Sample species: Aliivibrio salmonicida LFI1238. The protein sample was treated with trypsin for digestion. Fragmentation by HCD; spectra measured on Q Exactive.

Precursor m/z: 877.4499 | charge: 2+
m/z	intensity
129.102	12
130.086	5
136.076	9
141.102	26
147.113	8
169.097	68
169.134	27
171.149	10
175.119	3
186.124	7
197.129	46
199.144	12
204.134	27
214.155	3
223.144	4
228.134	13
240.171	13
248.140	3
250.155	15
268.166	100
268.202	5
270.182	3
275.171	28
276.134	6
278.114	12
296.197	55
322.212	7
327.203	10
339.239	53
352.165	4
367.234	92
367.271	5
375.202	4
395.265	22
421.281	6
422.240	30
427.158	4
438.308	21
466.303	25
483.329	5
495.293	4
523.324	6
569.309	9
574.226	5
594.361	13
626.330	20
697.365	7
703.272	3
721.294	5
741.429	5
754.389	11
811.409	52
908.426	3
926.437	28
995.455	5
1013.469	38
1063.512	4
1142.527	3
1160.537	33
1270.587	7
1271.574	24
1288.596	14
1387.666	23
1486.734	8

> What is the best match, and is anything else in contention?
APVVVQFSN[+0.9840]GGAGFFAGK, 0.99

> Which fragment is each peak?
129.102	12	y(1)-H2O
130.086	5	y(1)-NH3
136.076	9	unassigned
141.102	26	a(2)
147.113	8	y(1)
169.097	68	b(2)
169.134	27	internal-PV-CO
171.149	10	internal-VV-CO
175.119	3	unassigned
186.124	7	y(2)-H2O
197.129	46	internal-PV
199.144	12	internal-VV
204.134	27	y(2)
214.155	3	unassigned
223.144	4	unassigned
228.134	13	internal-VQ
240.171	13	a(3)
248.140	3	internal-QF-CO
250.155	15	b(3)-H2O
268.166	100	b(3)
268.202	5	unassigned
270.182	3	unassigned
275.171	28	y(3)
276.134	6	internal-QF
278.114	12	unassigned
296.197	55	internal-PVV
322.212	7	unassigned
327.203	10	internal-VVQ
339.239	53	a(4)
352.165	4	internal-GFF
367.234	92	b(4)
367.271	5	unassigned
375.202	4	internal-VQF
395.265	22	internal-PVVV
421.281	6	unassigned
422.240	30	y(4)
427.158	4	unassigned
438.308	21	a(5)
466.303	25	b(5)
483.329	5	unassigned
495.293	4	unassigned
523.324	6	internal-PVVVQ
569.309	9	y(5)
574.226	5	unassigned
594.361	13	b(6)
626.330	20	y(6)
697.365	7	y(7)
703.272	3	unassigned
721.294	5	unassigned
741.429	5	b(7)
754.389	11	y(8)
811.409	52	y(9)
908.426	3	unassigned
926.437	28	y(10)
995.455	5	y(11)-H2O
1013.469	38	y(11)
1063.512	4	unassigned
1142.527	3	y(12)-H2O
1160.537	33	y(12)
1270.587	7	y(13)-H2O
1271.574	24	y(13)-NH3
1288.596	14	y(13)
1387.666	23	y(14)
1486.734	8	y(15)

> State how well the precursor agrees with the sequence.
m/z (calc) = 877.4490; error = +1.0 ppm.